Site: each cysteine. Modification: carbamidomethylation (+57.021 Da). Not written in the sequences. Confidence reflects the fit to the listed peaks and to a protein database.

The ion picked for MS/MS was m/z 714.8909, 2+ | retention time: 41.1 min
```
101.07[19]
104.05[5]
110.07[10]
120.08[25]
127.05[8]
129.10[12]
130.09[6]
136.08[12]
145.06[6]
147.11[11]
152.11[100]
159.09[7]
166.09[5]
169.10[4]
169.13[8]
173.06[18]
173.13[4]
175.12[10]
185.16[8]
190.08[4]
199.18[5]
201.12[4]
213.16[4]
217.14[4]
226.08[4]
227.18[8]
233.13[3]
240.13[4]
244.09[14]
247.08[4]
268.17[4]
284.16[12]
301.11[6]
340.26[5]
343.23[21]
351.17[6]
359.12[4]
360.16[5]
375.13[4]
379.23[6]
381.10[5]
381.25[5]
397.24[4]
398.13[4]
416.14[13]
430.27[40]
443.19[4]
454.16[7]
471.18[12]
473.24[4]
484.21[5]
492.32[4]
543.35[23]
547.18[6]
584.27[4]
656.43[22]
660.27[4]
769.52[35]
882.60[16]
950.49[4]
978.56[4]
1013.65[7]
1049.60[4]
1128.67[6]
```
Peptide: GDQDMILLLSK[+68.0262]K (confidence 99%)
PTMs: crotonylation on K11 | Calculated monoisotopic mass: 1427.7694 Da | Error: -1.5 ppm | Cleavages seen: 10 of 11 | Protein: Fumarate and nitrate reduction regulatory protein (fnr, P0A9E7) | Residues: 153-164 | Taxon: Escherichia coli | Neutral mass: 1427.767 Da
Fragment assignments: 147.11: y1, 343.23: y2, 430.27: y3, 543.35: y4, 656.43: y5, 769.52: y6, 882.60: y7, 1013.65: y8, 1128.67: y9, 173.06: b2, 301.11: b3, 416.14: b4, 547.18: b5, 660.27: b6, 129.10: y1-H2O, 130.09: y1-NH3, 398.13: b4-H2O, 145.06: a2, 340.26: int(ILL), 359.12: int(DQD), 360.16: int(DMI), 375.13: int(QDM), 379.23: int(LSK[+68.0262]-H2O), 397.24: int(LSK[+68.0262]), 473.24: int(DMIL), 101.07: immonium Q, 104.05: immonium M

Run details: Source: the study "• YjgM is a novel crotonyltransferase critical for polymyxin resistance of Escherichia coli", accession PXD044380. The sample was prepared from Escherichia coli. The study asks whether lysine crotonylation occurs in Escherichia coli and how the crotonyltransferase YjgM affects polymyxin resistance through crotonylation of PmrA. Crotonylated peptides were enriched from whole-cell protein digests and analysed by LC-MS/MS. Only one wild-type run is deposited here. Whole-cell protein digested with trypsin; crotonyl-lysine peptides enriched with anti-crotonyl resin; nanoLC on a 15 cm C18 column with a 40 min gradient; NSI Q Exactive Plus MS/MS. Sample details: material: whole-cell protein; genotype: wild type; extract: crotonyl-lysine peptide enrichment. Digestion was done with trypsin. Which fragmentation method? HCD.